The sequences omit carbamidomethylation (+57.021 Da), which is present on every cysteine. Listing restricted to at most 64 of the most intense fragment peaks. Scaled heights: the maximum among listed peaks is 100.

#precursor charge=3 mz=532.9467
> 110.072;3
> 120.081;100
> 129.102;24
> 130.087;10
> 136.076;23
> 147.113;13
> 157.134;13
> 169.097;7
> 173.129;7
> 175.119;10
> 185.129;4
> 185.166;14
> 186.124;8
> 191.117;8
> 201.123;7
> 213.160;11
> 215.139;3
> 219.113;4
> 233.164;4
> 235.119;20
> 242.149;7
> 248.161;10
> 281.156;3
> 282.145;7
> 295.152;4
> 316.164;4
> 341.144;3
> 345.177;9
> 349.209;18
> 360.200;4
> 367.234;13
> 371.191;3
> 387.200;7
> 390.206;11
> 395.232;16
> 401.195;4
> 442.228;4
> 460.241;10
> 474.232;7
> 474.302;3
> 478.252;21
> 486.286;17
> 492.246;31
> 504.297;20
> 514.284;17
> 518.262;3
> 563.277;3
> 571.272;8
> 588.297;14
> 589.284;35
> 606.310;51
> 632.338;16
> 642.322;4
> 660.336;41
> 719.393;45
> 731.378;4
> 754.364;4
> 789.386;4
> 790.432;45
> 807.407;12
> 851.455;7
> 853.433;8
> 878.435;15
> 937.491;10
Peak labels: 120.081 = immonium F | 129.102 = y1-H2O | 130.087 = y1-NH3 | 147.113 = y1 | 157.134 = int AI-CO | 169.097 = int PA | 185.129 = int AI | 191.117 = int AF-CO | 219.113 = int AF | 242.149 = int IQ | 248.161 = y2 | 295.152 = b5 2+ | 316.164 = int FPA | 345.177 = b3 | 349.209 = y3 | 360.200 = y6 2+ | 371.191 = int IQE | 387.200 = int PAFA | 442.228 = int AIQE | 460.241 = y4-H2O | 474.232 = b4-H2O | 478.252 = y4 | 492.246 = b4 | 588.297 = y5-H2O | 589.284 = y5-NH3 | 606.310 = y5 | 632.338 = a6 | 642.322 = b6-H2O | 660.336 = b6 | 719.393 = y6 | 789.386 = b7-H2O | 790.432 = y7 | 807.407 = b7 | 878.435 = b8 | 937.491 = y8
Assignment: TDKFPAFAIQETTK
Confidence: 99%
Calculated mass: 1595.8195 Da
Error: -0.8 ppm
Share of listed intensity explained: 70%
From protein: Protein disulfide-isomerase (SMACR_00384, A0A8S8ZR77)
Precursor neutral mass: 1595.818 Da

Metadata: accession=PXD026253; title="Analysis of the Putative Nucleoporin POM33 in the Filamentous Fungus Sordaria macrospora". The sample originates from Sordaria macrospora. Mycelium grown 3 d in liquid BMM; anti-TagRFP-T immunoprecipitation on Protein G Dynabeads; SDS-PAGE, lanes cut into 4 pieces, tryptic in-gel digestion, C18 StageTips; nanoLC C18 94 min gradient, Q Exactive HF, top10 HCD DDA; MaxQuant LFQ. Experimental condition: material: mycelium; medium: biomalt maize medium (BMM), liquid; time: 3 days growth; extract: anti-TagRFP-T pulldown, in-gel tryptic digest. Enzyme: trypsin. The experiment used Q Exactive HF as its mass spectrometer. Fragments with a clear isotope pattern were recalculated as singly charged ions.